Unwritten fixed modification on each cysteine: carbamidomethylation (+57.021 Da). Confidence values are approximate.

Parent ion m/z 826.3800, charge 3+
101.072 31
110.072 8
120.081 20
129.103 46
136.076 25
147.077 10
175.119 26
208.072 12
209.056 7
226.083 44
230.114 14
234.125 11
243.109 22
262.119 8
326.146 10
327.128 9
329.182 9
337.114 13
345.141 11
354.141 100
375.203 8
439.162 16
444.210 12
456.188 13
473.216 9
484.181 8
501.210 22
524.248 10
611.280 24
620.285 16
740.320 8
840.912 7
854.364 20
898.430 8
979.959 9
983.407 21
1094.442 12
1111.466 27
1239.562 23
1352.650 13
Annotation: {"Q immonium": 101.07, "F immonium": 120.08, "Y immonium": 136.08, "y1": 175.12, "b2-H2O": 226.08, "TQ internal": 230.11, "NQ internal": 243.11, "DTQ-H2O internal": 327.13, "TQV internal": 329.18, "DTQ internal": 345.14, "b3-H2O": 354.14, "DTQV internal": 444.21, "b4-H2O": 501.21, "y4": 524.25, "y5": 611.28, "y10(2+)": 620.29, "y6": 740.32, "y14(2+)": 840.91, "y7": 854.36, "y15(2+)": 898.43, "y16(2+)": 979.96, "y8": 983.41, "y9-NH3": 1094.44, "y9": 1111.47, "y10": 1239.56, "y11": 1352.65}
Hits: {"Q[Deamidated]NQFYDTQVIKQENESGYER": "tentative", "QNQ[Deamidated]FYDTQVIKQENESGYER": "tentative", "QNQFYDTQVIKQENESGYER isolated at M+1": "doubtful"}
Neutral mass: 2476.118 Da

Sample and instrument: The sample originates from Homo sapiens. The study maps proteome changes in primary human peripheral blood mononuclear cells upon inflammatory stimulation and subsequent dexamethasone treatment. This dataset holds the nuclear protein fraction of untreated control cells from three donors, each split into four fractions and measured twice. Conditions of this sample: material: peripheral blood mononuclear cells; treatment: untreated control; extract: nuclear proteins; method: Q Exactive LC-MS/MS. Protein cleavage by trypsin. Dissociation method: HCD.